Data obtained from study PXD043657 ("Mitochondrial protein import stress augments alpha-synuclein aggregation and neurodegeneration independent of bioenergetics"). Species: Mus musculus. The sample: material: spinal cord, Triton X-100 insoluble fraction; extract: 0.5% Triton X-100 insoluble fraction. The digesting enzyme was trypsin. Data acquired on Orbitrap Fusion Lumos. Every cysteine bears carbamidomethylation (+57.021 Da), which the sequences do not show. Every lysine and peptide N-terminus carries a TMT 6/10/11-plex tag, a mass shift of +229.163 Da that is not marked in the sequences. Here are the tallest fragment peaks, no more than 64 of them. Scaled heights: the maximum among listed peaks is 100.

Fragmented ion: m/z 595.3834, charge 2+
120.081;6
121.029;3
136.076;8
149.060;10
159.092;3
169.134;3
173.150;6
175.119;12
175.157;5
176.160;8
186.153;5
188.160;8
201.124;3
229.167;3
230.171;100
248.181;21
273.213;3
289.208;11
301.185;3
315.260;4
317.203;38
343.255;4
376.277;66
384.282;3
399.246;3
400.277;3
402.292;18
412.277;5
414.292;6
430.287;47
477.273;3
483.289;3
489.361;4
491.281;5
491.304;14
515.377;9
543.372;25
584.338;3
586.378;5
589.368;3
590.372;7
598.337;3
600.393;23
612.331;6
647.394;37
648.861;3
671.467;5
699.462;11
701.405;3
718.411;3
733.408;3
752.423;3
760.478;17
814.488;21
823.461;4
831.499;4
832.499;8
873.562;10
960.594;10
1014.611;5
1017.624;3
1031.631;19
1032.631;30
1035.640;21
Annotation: 376.277 = y1+ +K | 491.304 = y2+ +D | 590.372 = y3+ +V | 647.394 = y4+ +G | 760.478 = y5+ +I | 873.562 = y6+ +L | 317.203 = b1+ +S | 430.287 = b2+ +L | 543.372 = b3+ +I | 600.393 = b4+ +G | 699.462 = b5+ +V | 814.488 = b6+ +D | 412.277 = b2-H2O+ | 289.208 = a1+ | 402.292 = a2+ | 515.377 = a3+ | 671.467 = a5+ | 586.378 = parent-H2O++ | 230.171 = whole tag
Call: SLIGVDK
Certainty: very strong
Mass error: +3.3 ppm; Matched intensity: 63%; Backbone bonds with an ion: 6 of 6; Neutral mass: 1188.752 Da